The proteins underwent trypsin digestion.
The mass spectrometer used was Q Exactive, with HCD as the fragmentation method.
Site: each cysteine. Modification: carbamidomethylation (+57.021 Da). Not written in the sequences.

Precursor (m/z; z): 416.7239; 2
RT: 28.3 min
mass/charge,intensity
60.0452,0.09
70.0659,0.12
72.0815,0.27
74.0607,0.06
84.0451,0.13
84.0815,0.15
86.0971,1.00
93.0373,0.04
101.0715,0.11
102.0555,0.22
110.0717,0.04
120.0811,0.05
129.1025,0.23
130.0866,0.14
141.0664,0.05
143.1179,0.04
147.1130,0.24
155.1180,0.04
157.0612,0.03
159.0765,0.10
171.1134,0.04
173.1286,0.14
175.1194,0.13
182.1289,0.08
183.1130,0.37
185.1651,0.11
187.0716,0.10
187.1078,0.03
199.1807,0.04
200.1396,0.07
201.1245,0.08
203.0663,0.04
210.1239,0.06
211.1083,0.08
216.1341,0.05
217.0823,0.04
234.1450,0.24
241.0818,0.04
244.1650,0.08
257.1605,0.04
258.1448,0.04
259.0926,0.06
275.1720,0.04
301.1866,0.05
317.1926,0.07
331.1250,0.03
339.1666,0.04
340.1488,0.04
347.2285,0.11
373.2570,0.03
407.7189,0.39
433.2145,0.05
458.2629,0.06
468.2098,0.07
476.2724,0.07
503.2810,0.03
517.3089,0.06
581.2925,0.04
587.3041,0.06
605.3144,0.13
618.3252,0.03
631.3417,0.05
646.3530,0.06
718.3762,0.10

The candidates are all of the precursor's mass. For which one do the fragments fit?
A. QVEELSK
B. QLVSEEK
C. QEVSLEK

Answer: A
Matched ions (b and y): 5 for A, 1 for B and 2 for C.

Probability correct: 99%
Annotation: 147.11 = y1; 234.15 = y2; 347.23 = y3; 476.27 = y4; 605.31 = y5; 129.10 = y1-18; 130.09 = y1-17; 216.13 = y2-18; 458.26 = y4-18; 587.30 = y5-18; 210.12 = b2-18; 211.11 = b2-17; 339.17 = b3-18; 340.15 = b3-17; 468.21 = b4-18; 581.29 = b5-18; 101.07 = a1; 200.14 = a2; 407.72 = prec-18^2; 173.13 = int. LS-28; 183.11 = int. LS-18; 201.12 = int. LS; 241.08 = int. EE-18; 259.09 = int. EE; 60.05 = S immonium; 72.08 = V immonium; 84.05 = E-18 immonium; 84.08 = K-17 immonium; 86.10 = L/I immonium; 102.06 = E immonium